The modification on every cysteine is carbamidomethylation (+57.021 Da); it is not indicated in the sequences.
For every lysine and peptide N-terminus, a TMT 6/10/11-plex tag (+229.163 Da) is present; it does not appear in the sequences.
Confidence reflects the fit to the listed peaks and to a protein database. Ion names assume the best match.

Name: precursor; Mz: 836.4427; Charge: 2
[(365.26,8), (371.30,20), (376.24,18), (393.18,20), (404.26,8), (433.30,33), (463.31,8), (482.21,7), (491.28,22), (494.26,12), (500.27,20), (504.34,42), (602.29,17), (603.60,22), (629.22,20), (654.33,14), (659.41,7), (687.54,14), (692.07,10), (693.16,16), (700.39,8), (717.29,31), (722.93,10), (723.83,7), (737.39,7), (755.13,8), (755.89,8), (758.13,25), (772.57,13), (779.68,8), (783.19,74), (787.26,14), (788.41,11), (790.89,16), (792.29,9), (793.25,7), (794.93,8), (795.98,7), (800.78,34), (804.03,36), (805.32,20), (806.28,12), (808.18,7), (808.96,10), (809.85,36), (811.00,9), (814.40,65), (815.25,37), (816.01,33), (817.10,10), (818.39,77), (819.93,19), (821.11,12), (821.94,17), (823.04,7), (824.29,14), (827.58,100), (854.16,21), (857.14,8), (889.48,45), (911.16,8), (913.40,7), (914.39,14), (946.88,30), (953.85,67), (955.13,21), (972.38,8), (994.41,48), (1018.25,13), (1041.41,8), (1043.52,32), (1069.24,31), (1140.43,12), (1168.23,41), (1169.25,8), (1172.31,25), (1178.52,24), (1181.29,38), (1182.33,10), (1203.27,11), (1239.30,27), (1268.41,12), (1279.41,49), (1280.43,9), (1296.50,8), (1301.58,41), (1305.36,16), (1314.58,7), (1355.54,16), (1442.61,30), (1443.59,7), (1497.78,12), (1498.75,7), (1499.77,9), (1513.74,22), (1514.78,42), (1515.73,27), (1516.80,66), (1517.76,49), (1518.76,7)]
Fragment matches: {"a1+": 365.26, "y1+": 376.24, "b1+": 393.18, "y2+": 433.30, "b2+": 494.26, "y3+": 504.34, "b3+": 654.33, "y5+": 717.29, "a4+": 755.13, "b4+": 783.19, "y6+": 818.39, "p-H2O++": 827.58, "b5+": 854.16, "y7+": 889.48, "b6+": 955.13, "y8+": 1018.25, "a7+": 1041.41, "b7+": 1069.24, "b8+": 1168.23, "b8+ isotope": 1169.25, "y9+": 1178.52, "b9+": 1239.30, "y10+": 1279.41, "y10+ isotope": 1280.43, "b10+": 1296.50}
Peptide: YTCEATNVAGK
Conf.: 99%
Modifications: only the fixed ones
Calculated mass: 1670.8704 Da
Mass error: +0.3 ppm
Explained intensity: 35%
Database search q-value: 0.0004
Protein: Hemicentin-1 (HMCN1, Q96RW7)
Position in protein: 2172-2182
Taxon: Homo sapiens

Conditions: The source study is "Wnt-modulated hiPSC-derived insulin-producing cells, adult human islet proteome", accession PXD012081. The sample is from Homo sapiens. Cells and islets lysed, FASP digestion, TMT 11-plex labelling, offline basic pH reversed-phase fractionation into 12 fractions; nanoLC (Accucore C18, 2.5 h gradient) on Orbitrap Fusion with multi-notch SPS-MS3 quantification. Recorded for this sample: run type: fraction series; material: hiPSC-derived pancreatic endocrine cells and adult pancreatic islets (mixed in TMT pool); extract: basic pH reversed-phase peptide fraction. Cleavage enzyme: trypsin. Acquired on Orbitrap Fusion with CID. The fragment scans are low resolution (about ±0.5 m/z).